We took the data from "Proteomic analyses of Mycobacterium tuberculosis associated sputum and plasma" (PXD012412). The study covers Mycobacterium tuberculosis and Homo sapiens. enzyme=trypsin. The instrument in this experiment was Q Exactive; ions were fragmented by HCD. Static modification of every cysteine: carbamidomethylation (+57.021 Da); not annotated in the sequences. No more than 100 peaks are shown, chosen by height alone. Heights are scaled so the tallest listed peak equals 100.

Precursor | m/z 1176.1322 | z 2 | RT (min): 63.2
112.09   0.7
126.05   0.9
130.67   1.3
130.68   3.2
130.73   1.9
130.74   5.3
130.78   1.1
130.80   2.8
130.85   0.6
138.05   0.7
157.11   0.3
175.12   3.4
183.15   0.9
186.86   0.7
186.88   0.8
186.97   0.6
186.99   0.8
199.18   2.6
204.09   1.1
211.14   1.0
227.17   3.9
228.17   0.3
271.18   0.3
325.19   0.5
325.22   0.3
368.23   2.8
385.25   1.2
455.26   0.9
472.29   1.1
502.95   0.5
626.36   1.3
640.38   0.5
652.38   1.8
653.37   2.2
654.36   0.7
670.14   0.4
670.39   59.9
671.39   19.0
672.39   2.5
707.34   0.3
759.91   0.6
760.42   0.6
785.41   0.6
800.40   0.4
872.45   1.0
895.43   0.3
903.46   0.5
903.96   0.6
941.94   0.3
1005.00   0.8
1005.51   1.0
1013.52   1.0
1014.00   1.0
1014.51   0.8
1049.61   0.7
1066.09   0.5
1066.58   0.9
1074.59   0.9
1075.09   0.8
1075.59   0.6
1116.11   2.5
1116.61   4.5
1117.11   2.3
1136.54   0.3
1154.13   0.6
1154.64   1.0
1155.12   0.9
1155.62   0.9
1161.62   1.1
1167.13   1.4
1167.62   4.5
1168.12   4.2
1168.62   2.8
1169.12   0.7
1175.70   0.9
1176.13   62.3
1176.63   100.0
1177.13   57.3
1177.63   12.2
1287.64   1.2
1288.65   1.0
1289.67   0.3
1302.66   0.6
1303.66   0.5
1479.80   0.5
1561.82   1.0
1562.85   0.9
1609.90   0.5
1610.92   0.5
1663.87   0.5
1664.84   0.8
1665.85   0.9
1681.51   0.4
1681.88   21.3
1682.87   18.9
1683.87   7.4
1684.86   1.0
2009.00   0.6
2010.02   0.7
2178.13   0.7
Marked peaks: 112.09 imm. R-NH3, 157.11 y1-H2O, 175.12 y1, 183.15 PL-CO internal, 199.18 a2, 211.14 PL internal, 227.17 b2, 271.18 y2-NH3, 325.19 PLN internal, 368.23 y3-NH3, 385.25 y3, 455.26 y4-NH3, 472.29 y4, 652.38 y6-H2O, 653.37 y6-NH3, 654.36 y6-NH3 isotope, 670.39 y6, 671.39 y6 isotope, 672.39 y6 2nd isotope, 707.34 y11-H2O 2+, 785.41 y7, 872.45 y8, 1005.00 y16-NH3 2+, 1013.52 y16 2+, 1049.61 b9, 1167.13 p-H2O 2+, 1167.62 p-NH3 2+, 1168.12 p-NH3 2+ isotope, 1168.62 p-NH3 2+ 2nd isotope, 1169.12 p-NH3 2+ 3rd isotope, 1176.13 p 2+, 1176.63 p 2+ isotope, 1177.13 p 2+ 2nd isotope, 1177.63 p 2+ 3rd isotope, 1302.66 y10, 1303.66 y10 isotope, 1479.80 b11, 1663.87 b13-H2O, 1664.84 b13-NH3, 1665.85 b13-NH3 isotope, 1681.88 b13, 1682.87 b13 isotope, 1683.87 b13 2nd isotope, 1684.86 b13 3rd isotope, 2009.00 y16-NH3
Assignment: IIVPLNNREN[HexNAc]ISDPTSPLR
Probability correct: 0.35
Neutral mass: 2350.250 Da